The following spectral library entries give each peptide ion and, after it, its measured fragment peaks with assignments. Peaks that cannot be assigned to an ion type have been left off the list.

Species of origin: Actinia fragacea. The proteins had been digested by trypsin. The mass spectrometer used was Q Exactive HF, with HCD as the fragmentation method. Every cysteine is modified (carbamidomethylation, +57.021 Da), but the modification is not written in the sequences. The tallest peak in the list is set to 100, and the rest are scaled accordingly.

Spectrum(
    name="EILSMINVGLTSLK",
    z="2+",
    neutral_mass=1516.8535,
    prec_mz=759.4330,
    m_z=[102.055, 104.053, 129.102, 130.086, 147.112, 173.128, 183.112, 201.123, 215.138, 225.122, 228.133, 243.133, 314.152, 332.162, 338.206, 347.227, 356.217, 425.237, 443.248, 448.275, 556.278, 561.355, 618.379, 717.446, 814.460, 831.489, 944.572, 1075.611, 1162.646, 1275.728],
    intensity=[5, 16, 8, 5, 11, 8, 9, 13, 100, 10, 6, 68, 9, 5, 10, 10, 7, 22, 5, 18, 6, 6, 49, 15, 5, 57, 57, 29, 64, 31],
    ann=["a1", "M immonium", "y1-H2O", "y1-NH3", "y1", "int. LS-CO", "int. LS-H2O", "int. LS", "a2", "b2-H2O", "int. IN", "b2", "int. LSM-H2O", "int. LSM", "b3-H2O", "y3", "b3", "b4-H2O", "b4", "y4", "b5-H2O", "y5", "y6", "y7", "y8-NH3", "y8", "y9", "y10", "y11", "y12"]
)
Reliability: 0.99

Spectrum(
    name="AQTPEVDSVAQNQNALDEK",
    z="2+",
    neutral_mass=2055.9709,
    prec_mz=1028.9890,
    m_z=[147.112, 183.075, 199.106, 200.102, 227.102, 258.143, 276.154, 284.122, 301.149, 326.169, 328.148, 391.180, 441.195, 504.263, 510.218, 575.297, 609.281, 626.308, 689.342, 870.396, 878.913, 920.435, 931.440, 1041.481, 1059.498, 1130.537, 1316.641, 1431.666, 1530.724, 1756.820],
    intensity=[10, 13, 10, 60, 32, 12, 19, 13, 25, 25, 9, 21, 39, 11, 11, 17, 13, 12, 13, 9, 39, 10, 43, 9, 19, 100, 31, 50, 27, 36],
    ann=["y1", "b2-NH3", "int. TP", "b2", "int. PE", "y2-H2O", "y2", "b3-NH3", "b3", "int. PEV", "int. TPE", "y3", "int. PEVD", "y4", "b5-NH3", "y5", "b6-NH3", "b6", "y6", "y16-NH3 2+", "y16 2+", "y17-H2O 2+", "y8", "y9-H2O", "y9", "y10", "y12", "y13", "y14", "y16"]
)
Reliability: 0.99

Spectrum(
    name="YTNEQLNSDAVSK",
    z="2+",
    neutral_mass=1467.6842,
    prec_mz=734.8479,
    m_z=[101.071, 129.103, 136.076, 147.113, 216.098, 226.083, 234.145, 237.124, 244.093, 247.108, 265.118, 333.214, 345.140, 361.151, 372.152, 379.162, 388.146, 404.251, 473.200, 480.209, 508.203, 519.278, 606.309, 636.261, 703.326, 720.351, 833.435, 943.484, 944.469, 961.493, 1072.523, 1090.536, 1187.557, 1204.578, 1305.632],
    intensity=[7, 16, 100, 16, 22, 9, 51, 52, 24, 14, 27, 16, 10, 13, 17, 11, 8, 20, 6, 7, 14, 11, 27, 6, 6, 63, 59, 8, 22, 33, 9, 26, 8, 35, 7],
    ann=["Q immonium", "y1-H2O", "Y immonium", "y1", "int. TN", "int. NE-H2O", "y2", "a2", "int. NE", "b2-H2O", "b2", "y3", "int. TNE", "b3-H2O", "int. NEQ", "b3", "int. NSDA", "y4", "int. TNEQ", "a4", "b4", "y5", "y6", "b5", "y7-NH3", "y7", "y8", "y9-H2O", "y9-NH3", "y9", "y10-H2O", "y10", "y11-NH3", "y11", "y12"]
)
Reliability: 0.99

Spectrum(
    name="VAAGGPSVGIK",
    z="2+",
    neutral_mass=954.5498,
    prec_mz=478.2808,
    m_z=[115.086, 129.065, 129.102, 130.086, 143.081, 143.117, 147.112, 171.112, 186.086, 187.107, 317.217, 600.369, 657.388, 714.410, 785.447, 856.483],
    intensity=[9, 10, 39, 14, 8, 100, 26, 83, 9, 14, 15, 15, 17, 52, 80, 36],
    ann=["int. AA-CO", "int. AG", "y1-H2O", "y1-NH3", "int. AA", "a2", "y1", "b2", "int. AGG", "int. SV", "y3", "y6", "y7", "y8", "y9", "y10"]
)
Reliability: 0.99

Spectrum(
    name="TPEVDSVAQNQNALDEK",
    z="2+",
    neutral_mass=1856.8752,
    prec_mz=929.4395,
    m_z=[102.055, 129.102, 171.112, 199.107, 227.102, 258.144, 276.154, 326.169, 328.148, 391.180, 399.222, 427.217, 441.195, 504.262, 542.243, 575.302, 611.262, 629.274, 689.344, 710.328, 728.341, 799.383, 800.375, 817.398, 878.915, 920.431, 931.443, 1042.477, 1059.504, 1130.536, 1229.607, 1316.641, 1431.664, 1530.731],
    intensity=[11, 13, 24, 42, 30, 18, 26, 29, 66, 29, 25, 34, 38, 23, 33, 16, 20, 16, 24, 25, 13, 12, 11, 11, 11, 13, 35, 19, 20, 100, 18, 21, 41, 12],
    ann=["E immonium", "y1-H2O", "a2", "b2", "int. PE", "y2-H2O", "y2", "int. PEV", "b3", "y3", "a4", "b4", "int. PEVD", "y4", "b5", "y5", "b6-H2O", "b6", "y6", "b7-H2O", "b7", "b8", "y7-NH3", "y7", "y16 2+", "p-H2O 2+", "y8", "y9-NH3", "y9", "y10", "y11", "y12", "y13", "y14"]
)
Reliability: 0.99